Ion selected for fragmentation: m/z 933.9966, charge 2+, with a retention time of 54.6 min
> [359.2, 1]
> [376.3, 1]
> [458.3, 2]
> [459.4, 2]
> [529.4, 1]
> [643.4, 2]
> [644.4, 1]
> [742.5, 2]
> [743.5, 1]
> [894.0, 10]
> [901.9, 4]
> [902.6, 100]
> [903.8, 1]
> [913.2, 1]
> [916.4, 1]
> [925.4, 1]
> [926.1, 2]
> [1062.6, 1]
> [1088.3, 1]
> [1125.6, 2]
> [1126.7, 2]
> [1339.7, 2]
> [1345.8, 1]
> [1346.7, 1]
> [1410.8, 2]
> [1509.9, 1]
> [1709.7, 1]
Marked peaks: y(1) 376.3, b(2) 458.3, b(3) 529.4, b(4) 643.4, b(5) 742.5, b(6) 902.6, b(8)-H2O 1126.7, b(5) M+1 743.5, b(6) M+1 903.8
Possible peptides:
- [TMT6plex]-EVANVC[Carbamidomethyl]NQSLM[Oxidation]K[TMT6plex] | very strong
Modifications: a TMT 6/10/11-plex tag on the N-terminus, carbamidomethylation on C6, oxidation on M11 and a TMT 6/10/11-plex tag on K12
Chemical formula: C72[13C]8H137N19[15N]2O25S2
Theoretical neutral mass: 1865.9745 Da
Precursor mass error: +2.2 ppm
Share of listed intensity explained: 76%
Bonds covered: 6 of 11
From protein: Protein VAC14 homolog (VAC14, Q08AM6)
Taxon: Homo sapiens
Observed mass: 1865.979 Da

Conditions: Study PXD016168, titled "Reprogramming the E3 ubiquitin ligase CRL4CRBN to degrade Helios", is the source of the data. The sample under study is from Homo sapiens. Sample details: run type: fraction series; strain: Jurkat; material: cells; health: T-cell acute lymphoblastic leukemia cell line; time: 4 hours; tmt channels: vehicle (DMSO) x3, ALV1 1 µM, ALV2 1 µM; fraction: 12. Proteins were proteolysed with trypsin. Acquired on Orbitrap Fusion Lumos with CID. The fragment scans are low resolution (about ±0.5 m/z).